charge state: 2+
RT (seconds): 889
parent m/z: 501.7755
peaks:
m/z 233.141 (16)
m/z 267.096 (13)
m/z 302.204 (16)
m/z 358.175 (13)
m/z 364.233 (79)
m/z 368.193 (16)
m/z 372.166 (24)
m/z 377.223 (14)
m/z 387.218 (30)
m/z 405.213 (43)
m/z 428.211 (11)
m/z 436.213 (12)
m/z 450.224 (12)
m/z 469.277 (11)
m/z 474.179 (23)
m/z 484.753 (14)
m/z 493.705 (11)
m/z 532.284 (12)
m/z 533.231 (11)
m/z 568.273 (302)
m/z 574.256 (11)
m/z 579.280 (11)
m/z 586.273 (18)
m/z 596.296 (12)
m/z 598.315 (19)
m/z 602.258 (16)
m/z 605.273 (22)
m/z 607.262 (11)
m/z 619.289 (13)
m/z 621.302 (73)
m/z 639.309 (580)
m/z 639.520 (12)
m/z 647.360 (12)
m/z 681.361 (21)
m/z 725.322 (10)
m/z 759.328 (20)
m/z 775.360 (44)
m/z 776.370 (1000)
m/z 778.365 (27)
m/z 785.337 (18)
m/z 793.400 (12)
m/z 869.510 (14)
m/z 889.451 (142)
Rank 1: LLHAYTER [99%]
Modifications: none | Elemental formula: C45H71N13O13 | Calculated mass: 1001.5294 Da | Error: +7.0 ppm | Matched intensity: 80% | Backbone bonds with an ion: 5 of 7 | Precursor neutral mass: 1001.536 Da | Residues whose order the peaks leave open: T6-R8
Fragment assignments: b3 = 364.233, internal HAY = 372.166, y3 = 405.213, y4 = 568.273, y5-H2O = 621.302, y5 = 639.309, y6 = 776.370, y7 = 889.451

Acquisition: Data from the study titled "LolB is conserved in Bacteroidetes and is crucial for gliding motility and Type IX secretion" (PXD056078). Sample source (organism): Flavobacterium johnsoniae. Proteolytic enzyme: trypsin. Measurements were performed with timsTOF Pro as the instrument.